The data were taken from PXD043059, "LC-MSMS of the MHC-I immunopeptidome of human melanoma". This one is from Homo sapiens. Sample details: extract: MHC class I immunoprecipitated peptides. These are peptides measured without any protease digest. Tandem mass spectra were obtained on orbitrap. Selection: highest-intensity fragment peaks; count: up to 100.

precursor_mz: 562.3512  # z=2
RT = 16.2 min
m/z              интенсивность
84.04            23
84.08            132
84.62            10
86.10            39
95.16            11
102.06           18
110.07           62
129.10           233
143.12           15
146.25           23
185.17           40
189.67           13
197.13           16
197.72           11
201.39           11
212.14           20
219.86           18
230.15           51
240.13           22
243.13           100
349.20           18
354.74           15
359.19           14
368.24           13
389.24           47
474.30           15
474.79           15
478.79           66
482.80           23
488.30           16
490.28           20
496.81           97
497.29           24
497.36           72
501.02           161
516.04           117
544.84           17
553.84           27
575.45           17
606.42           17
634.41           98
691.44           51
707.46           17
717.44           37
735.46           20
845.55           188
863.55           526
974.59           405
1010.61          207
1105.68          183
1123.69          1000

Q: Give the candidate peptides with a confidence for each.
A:
1) LVRKHTKEL | high

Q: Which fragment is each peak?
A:
mz,ion
389.24,y3
490.28,y4
1010.61,y8
497.36,b4
634.41,b5
735.46,b6
368.24,b6++
863.55,b7
496.81,b8++
243.13,y2-H2O
497.29,y8-NH3++
845.55,b7-H2O
974.59,b8-H2O
185.17,a2
606.42,a5
553.84,precursor-NH3++
1123.69,precursor
212.14,TK-H2O internal
230.15,TK internal
359.19,TKE internal
84.04,Imm-E-H2O
84.08,Imm-K-NH3
86.10,Imm-L/I
102.06,Imm-E
110.07,Imm-H

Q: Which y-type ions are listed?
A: y3, y4 and y8.

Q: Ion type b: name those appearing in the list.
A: b4, b5, b6, b7 and b8.